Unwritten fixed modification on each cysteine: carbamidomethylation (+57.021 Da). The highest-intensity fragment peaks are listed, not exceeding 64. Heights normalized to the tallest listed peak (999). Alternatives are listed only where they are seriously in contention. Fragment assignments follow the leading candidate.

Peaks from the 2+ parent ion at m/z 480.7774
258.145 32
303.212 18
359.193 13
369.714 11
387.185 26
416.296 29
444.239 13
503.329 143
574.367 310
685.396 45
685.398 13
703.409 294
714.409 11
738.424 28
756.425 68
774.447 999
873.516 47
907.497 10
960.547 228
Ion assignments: 258.145 [b3], 303.212 [y2], 359.193 [a4], 387.185 [b4], 416.296 [y3], 503.329 [y4], 574.367 [y5], 685.398 [y6-H2O], 703.409 [y6], 774.447 [y7], 873.516 [y8], 960.547 [prec]
Suggested sequence: SVAEASLKR
Confidence in the match: confident, 99%
Mods: none
Calculated mass: 959.5400 Da
Mass error: +0.3 ppm
Intensity explained: 92%
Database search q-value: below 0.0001
Organism: Caulobacter vibrioides
Measured neutral mass: 959.540 Da

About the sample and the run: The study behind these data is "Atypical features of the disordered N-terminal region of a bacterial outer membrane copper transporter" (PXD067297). Sample source (organism): Caulobacter vibrioides NA1000. Conditions of this sample: strain: NA1000; medium: PYE. Proteins were proteolysed with trypsin. Data were collected on timsTOF Pro.